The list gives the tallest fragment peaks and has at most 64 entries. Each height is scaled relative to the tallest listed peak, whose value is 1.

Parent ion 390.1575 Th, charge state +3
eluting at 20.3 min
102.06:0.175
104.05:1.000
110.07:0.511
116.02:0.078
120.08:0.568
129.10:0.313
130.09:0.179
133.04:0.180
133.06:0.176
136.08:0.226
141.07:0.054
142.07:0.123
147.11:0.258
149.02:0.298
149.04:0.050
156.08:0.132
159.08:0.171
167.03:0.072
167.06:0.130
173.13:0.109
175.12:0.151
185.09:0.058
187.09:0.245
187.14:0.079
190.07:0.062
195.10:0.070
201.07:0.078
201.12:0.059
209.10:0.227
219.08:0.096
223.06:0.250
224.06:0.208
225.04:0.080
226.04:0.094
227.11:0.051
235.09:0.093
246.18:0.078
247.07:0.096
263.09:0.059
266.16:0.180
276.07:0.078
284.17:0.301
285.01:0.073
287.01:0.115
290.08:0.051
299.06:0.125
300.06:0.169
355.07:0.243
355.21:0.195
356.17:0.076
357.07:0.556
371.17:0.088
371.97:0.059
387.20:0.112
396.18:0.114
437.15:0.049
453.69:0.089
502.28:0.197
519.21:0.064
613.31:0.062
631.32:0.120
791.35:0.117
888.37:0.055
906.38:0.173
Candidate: MMDC(+57.02)EFAHK - near certain
Monoisotopic mass: 1167.4511 Da
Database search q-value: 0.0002
Measured neutral mass: 1167.451 Da
Order not shown by the fragments: none
Explained peaks: 104.05 [Imm-M], 120.08 [Imm-F], 110.07 [Imm-H], 129.10 [y1-H2O], 284.17 [y2], 147.11 [y1], 502.28 [y4], 355.21 [y3], 266.16 [y2-H2O], 133.04 [Imm-C(cam)], 130.09 [y1-NH3], 102.06 [Imm-E], 906.38 [y7], 631.32 [y5], 791.35 [y6], 396.18 [y6^2+], 235.09 [a2], 453.69 [y7^2+], 356.17 [int FAH], 519.21 [y8^2+], 613.31 [y5-H2O], 263.09 [b2], 888.37 [y7-H2O], 437.15 [int C(+57.02)EF]

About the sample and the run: Derived from Salmo salar. enzyme=trypsin. Setup: Q Exactive, HCD.